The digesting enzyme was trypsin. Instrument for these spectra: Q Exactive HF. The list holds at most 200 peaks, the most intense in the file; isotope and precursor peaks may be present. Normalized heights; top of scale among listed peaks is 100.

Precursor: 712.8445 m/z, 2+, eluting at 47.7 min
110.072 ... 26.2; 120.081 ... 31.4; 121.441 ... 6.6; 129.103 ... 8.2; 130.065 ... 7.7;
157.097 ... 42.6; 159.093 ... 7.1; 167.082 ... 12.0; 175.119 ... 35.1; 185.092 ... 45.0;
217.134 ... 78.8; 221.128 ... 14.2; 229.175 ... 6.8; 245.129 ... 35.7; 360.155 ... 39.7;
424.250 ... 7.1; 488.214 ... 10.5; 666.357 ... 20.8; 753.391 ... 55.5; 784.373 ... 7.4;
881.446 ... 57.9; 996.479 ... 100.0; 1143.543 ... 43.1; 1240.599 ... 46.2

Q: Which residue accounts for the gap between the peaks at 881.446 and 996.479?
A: The observed gap, 115.033, agrees with the residue mass of aspartate (D), 115.027.

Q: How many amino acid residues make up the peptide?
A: 12 amino acid residues.

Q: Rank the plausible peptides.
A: {"PSPFDQSTYQVR": 0.99}

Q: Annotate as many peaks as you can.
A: 996.479 (y8), 217.134 (int PF-28), 881.446 (y7), 753.391 (y6), 1240.599 (y10), 185.092 (b2), 1143.543 (y9), 157.097 (a2), 360.155 (int PFD), 245.129 (int PF), 175.119 (y1), 120.081 (immonium F), 666.357 (y5), 167.082 (b2-18), 488.214 (int PFDQ)

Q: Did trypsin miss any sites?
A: None.

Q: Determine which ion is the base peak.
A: The signal at m/z 996.479 is annotated y8: the last 8 residues (DQSTYQVR), charge 1+.